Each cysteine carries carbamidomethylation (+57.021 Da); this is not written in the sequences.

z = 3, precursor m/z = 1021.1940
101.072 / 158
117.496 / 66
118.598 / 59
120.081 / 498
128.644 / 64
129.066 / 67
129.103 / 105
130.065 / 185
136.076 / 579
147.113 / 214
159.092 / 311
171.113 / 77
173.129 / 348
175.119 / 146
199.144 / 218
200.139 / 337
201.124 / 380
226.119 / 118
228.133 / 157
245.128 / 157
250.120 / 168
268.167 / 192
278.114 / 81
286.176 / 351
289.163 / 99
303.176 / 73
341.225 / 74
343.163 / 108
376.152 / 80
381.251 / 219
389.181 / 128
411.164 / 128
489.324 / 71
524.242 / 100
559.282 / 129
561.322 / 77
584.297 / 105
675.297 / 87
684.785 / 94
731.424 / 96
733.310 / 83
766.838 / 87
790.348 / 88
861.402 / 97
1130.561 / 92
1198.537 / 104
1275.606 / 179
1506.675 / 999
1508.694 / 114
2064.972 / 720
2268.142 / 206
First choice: VVSLLSGIVEPFVSQPQYAWAEDEKGGR
Match probability: 0.90
Elemental formula: C139H213N35O43
Precursor mass error: +1.5 ppm
Intensity explained: 65%
Cleavages seen: 9 of 27
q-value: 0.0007
Protein match: Nucleoporin, putative (Tb11.03.0140, Q387F2)
Residues: 1275-1302
Neutral mass: 3060.560 Da
Order taken from the database: S6-E10, P11-Q15, P16-A19, A21-K25
What each peak is: 101.072 = imm(Q), 120.081 = imm(F), 136.076 = imm(Y), 159.092 = imm(W), 171.113 = internal GI, 173.129 = internal SL-CO, 175.119 = y1, 199.144 = b2, 201.124 = internal SL, 226.119 = internal QP, 245.128 = internal PF, 268.167 = b3-H2O, 286.176 = b3, 289.163 = y3, 381.251 = b4-H2O, 389.181 = internal PQY, 524.242 = y9^2+, 559.282 = internal PFVSQ, 861.402 = y8, 1275.606 = y23^2+, 1506.675 = y13, 2064.972 = y18

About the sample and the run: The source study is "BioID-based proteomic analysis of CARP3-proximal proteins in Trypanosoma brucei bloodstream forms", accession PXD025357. organism=Trypanosoma brucei. Experimental condition: material: cells; time: bloodstream form. The digestion used trypsin. Which instrument? Q Exactive. Fragment m/z values are singly charged equivalents where a charge could be assigned, and as recorded otherwise.